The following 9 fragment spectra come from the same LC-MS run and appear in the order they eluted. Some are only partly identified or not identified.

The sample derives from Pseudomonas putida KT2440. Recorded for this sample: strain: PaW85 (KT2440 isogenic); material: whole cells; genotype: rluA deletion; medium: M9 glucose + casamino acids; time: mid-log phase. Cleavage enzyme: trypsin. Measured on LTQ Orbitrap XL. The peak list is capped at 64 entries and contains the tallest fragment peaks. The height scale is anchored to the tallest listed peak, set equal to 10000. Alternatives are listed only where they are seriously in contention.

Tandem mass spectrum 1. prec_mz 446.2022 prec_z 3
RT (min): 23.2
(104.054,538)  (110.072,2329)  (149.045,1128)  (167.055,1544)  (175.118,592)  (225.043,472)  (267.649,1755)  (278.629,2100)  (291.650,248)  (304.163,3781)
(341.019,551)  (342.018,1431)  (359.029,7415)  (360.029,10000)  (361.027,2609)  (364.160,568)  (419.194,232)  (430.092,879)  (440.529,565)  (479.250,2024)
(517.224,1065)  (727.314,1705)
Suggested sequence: HRGAGMGGGHDER
How sure: firm
Alternatives: none
Formula: C51H81N23O18S
Calculated mass: 1335.5851 Da
Cleavages seen: 6 of 12
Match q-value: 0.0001
Annotated peaks:
m/z 175.118: y(1)
m/z 304.163: y(2)
m/z 419.194: y(3)
m/z 278.629: y(4)²⁺
m/z 727.314: y(7)
m/z 364.160: y(7)²⁺
m/z 479.250: b(5)
m/z 517.224: b(11)²⁺
m/z 440.529: parent-NH3³⁺
m/z 104.054: immonium M
m/z 110.072: immonium H

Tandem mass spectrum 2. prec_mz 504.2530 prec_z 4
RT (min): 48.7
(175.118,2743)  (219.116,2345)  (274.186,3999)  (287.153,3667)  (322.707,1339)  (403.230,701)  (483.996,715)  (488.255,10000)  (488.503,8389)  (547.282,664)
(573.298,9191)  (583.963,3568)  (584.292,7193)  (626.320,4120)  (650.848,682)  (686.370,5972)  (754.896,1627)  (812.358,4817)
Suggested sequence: MVQM[+15.9949]HANQREEIKEVR
How sure: tentative
Alternatives: M[+15.9949]VQMHANQREEIKEVR, speculative
Positional isomers that this scan does not fully resolve.
Annotated peaks (top candidate):
m/z 175.118: y(1)
m/z 274.186: y(2)
m/z 403.230: y(3)
m/z 322.707: y(5)²⁺
m/z 650.848: y(10)²⁺
m/z 686.370: y(11)²⁺
m/z 754.896: y(12)²⁺
m/z 488.255: parent-CH4SO⁴⁺
m/z 488.503: parent-CH4SO⁴⁺ M+1

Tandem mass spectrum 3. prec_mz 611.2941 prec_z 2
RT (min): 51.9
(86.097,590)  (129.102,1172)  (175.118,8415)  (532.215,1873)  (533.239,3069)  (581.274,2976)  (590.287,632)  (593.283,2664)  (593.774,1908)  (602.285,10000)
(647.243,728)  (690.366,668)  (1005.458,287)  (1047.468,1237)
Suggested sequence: MREDDMLRR
How sure: good
Alternatives: none
Formula: C47H84N18O16S2
Calculated mass: 1220.5754 Da
Cleavages seen: 3 of 8
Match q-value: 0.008
Annotated peaks:
m/z 175.118: y(1)
m/z 690.366: y(5)
m/z 532.215: b(4)
m/z 647.243: b(5)
m/z 1047.468: b(8)
m/z 602.285: parent-H2O²⁺
m/z 86.097: immonium L/I

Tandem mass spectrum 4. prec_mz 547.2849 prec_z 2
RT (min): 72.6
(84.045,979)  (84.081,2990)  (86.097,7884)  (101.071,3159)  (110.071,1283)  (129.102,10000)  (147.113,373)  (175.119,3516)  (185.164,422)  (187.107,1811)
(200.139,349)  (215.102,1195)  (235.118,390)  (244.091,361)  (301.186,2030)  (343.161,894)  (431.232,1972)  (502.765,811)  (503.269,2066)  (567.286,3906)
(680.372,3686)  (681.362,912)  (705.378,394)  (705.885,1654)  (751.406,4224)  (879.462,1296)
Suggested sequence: VDQALTQYR
How sure: firm
Alternatives: none
Formula: C47H76N14O16
Calculated mass: 1092.5564 Da
Cleavages seen: 5 of 8
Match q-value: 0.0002
Annotated peaks:
m/z 175.119: y(1)
m/z 567.286: y(4)
m/z 680.372: y(5)
m/z 751.406: y(6)
m/z 879.462: y(7)
m/z 215.102: b(2)
m/z 343.161: b(3)
m/z 431.232: y(7)-H2O²⁺
m/z 187.107: a(2)
m/z 244.091: internal DQ
m/z 84.045: immonium Q-NH3
m/z 86.097: immonium L/I
m/z 101.071: immonium Q

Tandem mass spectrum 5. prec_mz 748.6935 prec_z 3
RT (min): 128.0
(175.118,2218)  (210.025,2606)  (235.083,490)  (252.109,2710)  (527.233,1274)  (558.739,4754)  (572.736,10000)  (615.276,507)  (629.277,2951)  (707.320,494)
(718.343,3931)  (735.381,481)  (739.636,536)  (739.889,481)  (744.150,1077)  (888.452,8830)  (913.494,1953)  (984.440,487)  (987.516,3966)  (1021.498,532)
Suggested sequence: AMDMLREHC[+57.0215]IVGITANEQR
How sure: good
Alternatives: none
Formula: C91H154N30O30S3
Calculated mass: 2243.0609 Da
Cleavages seen: 8 of 18
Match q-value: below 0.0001
Annotated peaks:
m/z 175.118: y(1)
m/z 888.452: y(8)
m/z 987.516: y(9)
m/z 1021.498: y(17)²⁺
m/z 718.343: b(6)
m/z 984.440: b(8)
m/z 572.736: b(9)²⁺
m/z 629.277: b(10)²⁺
m/z 707.320: b(12)²⁺

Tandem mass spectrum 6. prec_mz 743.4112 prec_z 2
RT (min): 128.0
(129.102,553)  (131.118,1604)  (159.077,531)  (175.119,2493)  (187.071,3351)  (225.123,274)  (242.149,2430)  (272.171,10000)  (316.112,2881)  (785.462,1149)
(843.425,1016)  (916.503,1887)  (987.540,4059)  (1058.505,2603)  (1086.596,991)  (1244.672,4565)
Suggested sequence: LQGTVAMQQQLLR
How sure: firm
Alternatives: none
Formula: C63H112N20O19S
Calculated mass: 1484.8133 Da
Cleavages seen: 6 of 12
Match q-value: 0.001
Annotated peaks:
m/z 175.119: y(1)
m/z 785.462: y(6)
m/z 916.503: y(7)
m/z 987.540: y(8)
m/z 1086.596: y(9)
m/z 1244.672: y(11)
m/z 242.149: b(2)
m/z 225.123: b(2)-NH3
m/z 159.077: internal GT

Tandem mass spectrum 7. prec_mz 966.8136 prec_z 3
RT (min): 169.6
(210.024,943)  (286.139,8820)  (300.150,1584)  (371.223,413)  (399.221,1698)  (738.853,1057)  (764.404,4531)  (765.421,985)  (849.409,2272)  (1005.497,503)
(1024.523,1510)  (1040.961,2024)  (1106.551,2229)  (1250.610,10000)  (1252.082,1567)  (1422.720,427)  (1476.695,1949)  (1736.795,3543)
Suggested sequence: VGELPGPVYHLPYPSADTGVTC[+57.0215]EQALK
How sure: good
Alternatives: none
Formula: C130H200N32O41S
Calculated mass: 2897.4269 Da
Cleavages seen: 7 of 26
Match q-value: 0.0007
Annotated peaks:
m/z 849.409: y(7)
m/z 1005.497: y(9)
m/z 1106.551: y(10)
m/z 1476.695: y(14)
m/z 738.853: y(14)²⁺
m/z 1736.795: y(16)
m/z 1250.610: y(23)²⁺
m/z 286.139: b(3)
m/z 399.221: b(4)
m/z 1422.720: b(13)

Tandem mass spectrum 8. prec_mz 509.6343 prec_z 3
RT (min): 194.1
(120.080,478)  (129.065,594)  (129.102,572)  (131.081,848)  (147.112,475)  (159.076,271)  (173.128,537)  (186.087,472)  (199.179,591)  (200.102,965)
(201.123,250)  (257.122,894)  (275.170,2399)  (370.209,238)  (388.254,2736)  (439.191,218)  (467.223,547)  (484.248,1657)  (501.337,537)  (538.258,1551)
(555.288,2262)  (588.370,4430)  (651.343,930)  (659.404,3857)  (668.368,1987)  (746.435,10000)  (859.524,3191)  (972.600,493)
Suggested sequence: AGAVNAALLSASILGAK
How sure: firm
Alternatives: none
Formula: C67H119N19O21
Calculated mass: 1525.8828 Da
Cleavages seen: 12 of 16
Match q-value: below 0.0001
Annotated peaks:
m/z 147.112: y(1)
m/z 275.170: y(3)
m/z 388.254: y(4)
m/z 501.337: y(5)
m/z 588.370: y(6)
m/z 659.404: y(7)
m/z 746.435: y(8)
m/z 859.524: y(9)
m/z 972.600: y(10)
m/z 129.065: b(2)
m/z 200.102: b(3)
m/z 484.248: b(6)
m/z 555.288: b(7)
m/z 668.368: b(8)
m/z 129.102: y(1)-H2O
m/z 201.123: y(2)-NH3
m/z 467.223: b(6)-NH3
m/z 538.258: b(7)-NH3
m/z 651.343: b(8)-NH3
m/z 131.081: internal SA-CO
m/z 159.076: internal SA
m/z 186.087: internal NA
m/z 257.122: internal NAA
m/z 370.209: internal NAAL

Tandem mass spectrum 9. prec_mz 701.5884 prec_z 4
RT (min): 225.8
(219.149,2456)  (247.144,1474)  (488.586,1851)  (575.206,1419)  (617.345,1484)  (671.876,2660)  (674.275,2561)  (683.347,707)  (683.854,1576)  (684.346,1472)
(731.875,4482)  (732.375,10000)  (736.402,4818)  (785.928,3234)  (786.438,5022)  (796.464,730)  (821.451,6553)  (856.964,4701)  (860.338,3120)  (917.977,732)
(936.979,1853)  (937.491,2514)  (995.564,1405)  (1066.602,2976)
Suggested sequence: WGESDVADAC[+57.0215]AAVEYLAAQGLVDKHK
How sure: good
Alternatives: none
Formula: C122H187N33O41S
Calculated mass: 2802.3283 Da
Cleavages seen: 12 of 25
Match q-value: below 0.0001
Annotated peaks:
m/z 796.464: y(7)
m/z 995.564: y(9)
m/z 1066.602: y(10)
m/z 671.876: y(12)²⁺
m/z 736.402: y(13)²⁺
m/z 785.928: y(14)²⁺
m/z 821.451: y(15)²⁺
m/z 856.964: y(16)²⁺
m/z 936.979: y(17)²⁺
m/z 575.206: b(5)
m/z 674.275: b(6)
m/z 860.338: b(8)